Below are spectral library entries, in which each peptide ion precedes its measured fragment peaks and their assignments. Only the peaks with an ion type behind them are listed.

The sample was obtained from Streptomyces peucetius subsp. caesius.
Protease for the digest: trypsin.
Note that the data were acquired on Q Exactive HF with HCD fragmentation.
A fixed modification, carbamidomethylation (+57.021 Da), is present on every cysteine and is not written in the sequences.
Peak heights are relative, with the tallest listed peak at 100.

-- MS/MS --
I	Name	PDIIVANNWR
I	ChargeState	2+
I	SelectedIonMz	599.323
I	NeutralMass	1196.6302
peak_mz, abundance, annotation
213.087, 100, b2
326.171, 57, b3
759.390, 57, y6
86.097, 41, Imm-L/I
872.474, 38, y7
660.321, 34, y5
185.092, 22, a2
175.120, 18, y1
985.556, 12, y8
1100.588, 10, y9
589.284, 9, y4
411.263, 8, a4
439.256, 7, b4
298.177, 7, a3
Estimated confidence: near certain, 99%

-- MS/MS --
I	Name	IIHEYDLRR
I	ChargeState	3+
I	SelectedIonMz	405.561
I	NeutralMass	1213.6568
peak_mz, abundance, annotation
222.656, 100, y3(2+)
86.097, 94, Imm-L/I
110.072, 63, Imm-H
175.120, 52, y1
494.752, 30, y7(2+)
199.181, 25, a2
267.109, 23, HE internal
136.076, 22, Imm-Y
545.199, 19, HEYD internal
426.224, 15, y6(2+)
239.114, 12, HE-CO internal
551.295, 11, y8(2+)
251.150, 10, IH internal
330.169, 9, y7(3+)
112.087, 9, Imm-R-NH3
214.142, 7, y3-NH3(2+)
249.098, 7, HE-H2O internal
834.410, 6, y6-NH3
444.306, 6, y3
Estimated confidence: near certain, 99%